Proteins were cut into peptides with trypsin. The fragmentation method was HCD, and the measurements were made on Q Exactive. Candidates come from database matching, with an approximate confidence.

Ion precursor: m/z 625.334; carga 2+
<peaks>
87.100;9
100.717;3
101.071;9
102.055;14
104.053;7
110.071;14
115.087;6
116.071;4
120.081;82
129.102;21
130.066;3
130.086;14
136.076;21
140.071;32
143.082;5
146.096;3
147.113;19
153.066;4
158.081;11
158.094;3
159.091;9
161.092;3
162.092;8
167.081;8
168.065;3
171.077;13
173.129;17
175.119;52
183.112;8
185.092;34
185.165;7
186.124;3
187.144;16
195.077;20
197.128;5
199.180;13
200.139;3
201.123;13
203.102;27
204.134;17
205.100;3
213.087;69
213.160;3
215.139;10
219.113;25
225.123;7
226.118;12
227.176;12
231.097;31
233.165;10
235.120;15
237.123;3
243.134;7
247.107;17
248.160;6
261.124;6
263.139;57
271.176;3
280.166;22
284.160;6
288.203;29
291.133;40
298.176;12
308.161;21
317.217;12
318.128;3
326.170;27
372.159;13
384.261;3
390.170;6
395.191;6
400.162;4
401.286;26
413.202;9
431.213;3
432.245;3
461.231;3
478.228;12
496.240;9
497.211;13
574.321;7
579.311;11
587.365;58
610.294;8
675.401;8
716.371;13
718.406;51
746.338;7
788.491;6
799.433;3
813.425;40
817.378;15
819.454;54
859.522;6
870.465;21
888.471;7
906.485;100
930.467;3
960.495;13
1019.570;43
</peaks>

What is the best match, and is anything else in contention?
ETLSTMWLLR, secure, 99%

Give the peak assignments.
a1 102.055, imm(M) 104.053, y1-NH3 158.094, imm(W) 159.091, y1 175.119, a2 203.102, b2-H2O 213.087, b2 231.097, y2-NH3 271.176, y2 288.203, b3-H2O 326.170, y3-NH3 384.261, y3 401.286, b4-H2O 413.202, b4 431.213, y4 587.365, y5 718.406, y6 819.454, y7-H2O 888.471, y7 906.485, y8 1019.570